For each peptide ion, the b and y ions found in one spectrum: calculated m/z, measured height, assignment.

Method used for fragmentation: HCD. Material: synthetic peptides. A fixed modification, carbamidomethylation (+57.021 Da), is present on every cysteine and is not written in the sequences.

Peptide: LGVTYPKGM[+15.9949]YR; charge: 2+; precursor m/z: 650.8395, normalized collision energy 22
(270.181 4) b3
(371.229 12) b4
(384.197 5) y6²⁺
(465.729 14) y7²⁺
(516.253 43) y8²⁺
(534.292 17) b5
(542.239 10) y4
(565.787 16) y9²⁺
(594.298 17) y10²⁺
(670.334 4) y5
(767.387 100) y6
(930.450 22) y7
(1031.498 16) y8

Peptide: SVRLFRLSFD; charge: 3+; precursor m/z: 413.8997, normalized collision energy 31
(134.045 62) y1
(187.108 4) b2
(281.113 4) y2
(343.209 4) b3
(380.235 33) b6²⁺
(436.777 10) b7²⁺
(456.293 2) b4
(480.293 100) b8²⁺
(527.296 9) y8²⁺
(553.827 24) b9²⁺
(576.830 3) y9²⁺
(603.361 3) b5
(637.330 1) y5
(784.399 3) y6
(959.578 4) b8

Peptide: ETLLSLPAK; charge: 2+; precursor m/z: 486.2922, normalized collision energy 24
(147.113 4) y1
(218.150 2) y2
(231.098 8) b2
(314.705 5) y6²⁺
(315.203 38) y3
(344.182 6) b3
(371.247 7) y7²⁺
(421.771 2) y8²⁺
(428.287 21) y4
(457.266 2) b4
(515.319 100) y5
(628.403 51) y6
(741.487 29) y7
(842.535 2) y8